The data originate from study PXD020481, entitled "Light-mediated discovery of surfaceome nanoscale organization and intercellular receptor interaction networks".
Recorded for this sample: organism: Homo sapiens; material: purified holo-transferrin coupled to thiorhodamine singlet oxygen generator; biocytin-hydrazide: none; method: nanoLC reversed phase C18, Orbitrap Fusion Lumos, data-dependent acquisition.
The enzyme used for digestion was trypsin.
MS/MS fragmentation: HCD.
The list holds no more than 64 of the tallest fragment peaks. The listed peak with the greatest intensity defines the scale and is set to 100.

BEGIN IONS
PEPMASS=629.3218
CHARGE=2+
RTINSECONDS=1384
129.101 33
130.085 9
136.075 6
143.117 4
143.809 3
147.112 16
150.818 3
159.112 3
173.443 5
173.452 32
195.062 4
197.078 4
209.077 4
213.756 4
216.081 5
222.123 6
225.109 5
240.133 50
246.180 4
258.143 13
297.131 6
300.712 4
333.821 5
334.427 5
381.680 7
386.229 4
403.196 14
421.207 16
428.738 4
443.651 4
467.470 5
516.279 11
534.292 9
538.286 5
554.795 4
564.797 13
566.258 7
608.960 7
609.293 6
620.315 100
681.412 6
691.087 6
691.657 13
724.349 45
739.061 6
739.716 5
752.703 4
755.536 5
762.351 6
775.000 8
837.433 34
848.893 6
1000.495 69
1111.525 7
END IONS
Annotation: 147.112 y1 +K; 246.180 y2 +V; 538.286 y4 +EY; 724.349 y6 +GE; 837.433 y7 +L; 1000.495 y8 +Y; 564.797 y9++ +K; 258.143 b2 +EK; 421.207 b3 +Y; 534.292 b4 +L; 1111.525 b9; 129.101 y1-H2O; 130.085 y1-NH3; 240.133 b2-H2O; 403.196 b3-H2O; 516.279 b4-H2O; 620.315 precursor-H2O++; 136.075 immonium Y
Candidate: EKYLGEEYVK
Assignment confidence: 0.99
Other possibilities: nothing close
Modified residues: none
Monoisotopic mass: 1256.6289 Da
Error: +0.1 ppm
Intensity explained: 68%
Protein's organism: Homo sapiens
Specificity: one end was not made by the enzyme
Residues whose order the peaks leave open: G5-E6, E7-Y8